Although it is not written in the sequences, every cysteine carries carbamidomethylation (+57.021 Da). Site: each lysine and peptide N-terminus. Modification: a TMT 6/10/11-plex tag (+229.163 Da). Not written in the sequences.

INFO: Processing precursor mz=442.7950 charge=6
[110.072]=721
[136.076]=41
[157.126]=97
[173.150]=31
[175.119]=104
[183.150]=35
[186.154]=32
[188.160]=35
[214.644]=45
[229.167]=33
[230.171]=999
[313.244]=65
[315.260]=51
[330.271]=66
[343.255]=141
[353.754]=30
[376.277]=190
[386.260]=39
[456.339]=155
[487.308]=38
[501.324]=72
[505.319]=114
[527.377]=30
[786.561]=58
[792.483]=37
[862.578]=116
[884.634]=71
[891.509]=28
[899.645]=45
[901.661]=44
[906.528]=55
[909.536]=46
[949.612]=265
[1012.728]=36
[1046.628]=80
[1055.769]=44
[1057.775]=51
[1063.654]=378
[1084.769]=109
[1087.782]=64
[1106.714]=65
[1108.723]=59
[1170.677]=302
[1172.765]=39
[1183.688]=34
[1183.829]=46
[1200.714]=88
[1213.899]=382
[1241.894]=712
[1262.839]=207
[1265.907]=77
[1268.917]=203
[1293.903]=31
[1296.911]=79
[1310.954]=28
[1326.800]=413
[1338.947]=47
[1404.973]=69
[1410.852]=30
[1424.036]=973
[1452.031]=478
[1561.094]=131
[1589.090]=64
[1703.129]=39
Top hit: ILAKKPIHNSKEK [99%]
Chemical formula: C108[13C]20H220N25[15N]5O28
Precursor error: +1.0 ppm
Matched intensity: 70%
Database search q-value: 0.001
Protein match: Serum response factor-binding protein 1 (SRFBP1, Q8NEF9)
Taxon: Homo sapiens
Neutral mass: 2650.726 Da
Residues the ladder does not order: none
Ion assignments:
m/z 110.07: Imm-H
m/z 230.17: whole tag
m/z 315.26: a1
m/z 343.26: b1
m/z 376.28: y1
m/z 456.34: b2
m/z 487.31: y2-18
m/z 505.32: y2
m/z 527.38: b3
m/z 786.56: internal AKK
m/z 862.58: y3
m/z 884.63: b4
m/z 899.65: internal LAKK
m/z 949.61: y4
m/z 1046.63: y5-17
m/z 1063.65: y5
m/z 1183.69: y6-17
m/z 1200.71: y6
m/z 1213.90: a5
m/z 1241.89: b5
m/z 1310.95: a6
m/z 1338.95: b6
m/z 1410.85: y8
m/z 1424.04: a7
m/z 1452.03: b7
m/z 1561.09: a8
m/z 1589.09: b8
m/z 1703.13: b9

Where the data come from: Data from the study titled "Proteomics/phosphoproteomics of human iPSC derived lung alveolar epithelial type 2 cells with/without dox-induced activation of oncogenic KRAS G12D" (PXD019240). Origin (species): Homo sapiens. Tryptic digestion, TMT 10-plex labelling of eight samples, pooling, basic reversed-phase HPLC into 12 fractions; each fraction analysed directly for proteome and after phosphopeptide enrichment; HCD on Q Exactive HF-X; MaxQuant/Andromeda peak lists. Proteins were digested with trypsin. Data were collected on Q Exactive HF-X. These are deconvoluted peaks, so an ion of higher charge, the precursor included, can appear at its 1+ m/z.